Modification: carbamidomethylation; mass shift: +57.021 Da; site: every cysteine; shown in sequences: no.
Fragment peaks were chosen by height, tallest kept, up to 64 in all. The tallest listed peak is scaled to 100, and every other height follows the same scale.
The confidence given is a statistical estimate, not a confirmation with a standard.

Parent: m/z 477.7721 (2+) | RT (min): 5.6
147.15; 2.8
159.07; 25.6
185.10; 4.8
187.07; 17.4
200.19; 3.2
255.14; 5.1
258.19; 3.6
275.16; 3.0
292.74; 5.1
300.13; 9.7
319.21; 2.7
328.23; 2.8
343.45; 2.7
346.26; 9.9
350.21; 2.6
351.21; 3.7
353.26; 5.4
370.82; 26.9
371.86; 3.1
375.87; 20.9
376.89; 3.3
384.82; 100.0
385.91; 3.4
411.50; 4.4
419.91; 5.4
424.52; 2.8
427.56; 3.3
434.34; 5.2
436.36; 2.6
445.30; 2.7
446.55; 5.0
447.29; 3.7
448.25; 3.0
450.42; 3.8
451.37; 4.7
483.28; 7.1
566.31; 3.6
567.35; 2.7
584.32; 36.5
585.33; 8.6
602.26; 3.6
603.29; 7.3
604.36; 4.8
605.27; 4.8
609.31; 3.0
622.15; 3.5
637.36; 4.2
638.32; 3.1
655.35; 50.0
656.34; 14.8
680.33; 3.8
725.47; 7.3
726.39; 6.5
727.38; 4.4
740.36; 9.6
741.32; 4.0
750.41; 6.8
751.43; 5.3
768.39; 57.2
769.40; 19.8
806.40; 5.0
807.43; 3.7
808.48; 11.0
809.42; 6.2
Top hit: SVLATHAQK
How sure: 99%
Close rivals: none
Calculated mass: 953.5294 Da
Error: +0.2 ppm
Explained intensity: 69%
Cleavages seen: 7 of 8
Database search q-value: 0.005
Residues the ladder does not order: S1-V2
Annotation: 147.15 y1, 159.07 a2, 187.07 b2, 275.16 y2, 300.13 b3, 346.26 y3, 353.26 b4-H2O, 375.87 y7-H2O++, 384.82 y7++, 483.28 y4, 566.31 y5-H2O, 584.32 y5, 585.33 y5 isotope, 609.31 b6, 637.36 y6-H2O, 655.35 y6, 656.34 y6 isotope, 680.33 b7, 750.41 y7-H2O, 768.39 y7, 769.40 y7 isotope, 808.48 b8, 809.42 b8 isotope

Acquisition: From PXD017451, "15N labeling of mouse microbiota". Sample details: organism: Mus musculus gut microbiota; material: stool; treatment: 15N-labelled diet; mixture: labelled sample plus unlabelled day 0 reference. The protein sample was treated with trypsin for digestion. Precursors were fragmented using CID; instrument: LTQ Orbitrap Elite. Low-resolution MS/MS; allow 0.5 m/z on fragment masses.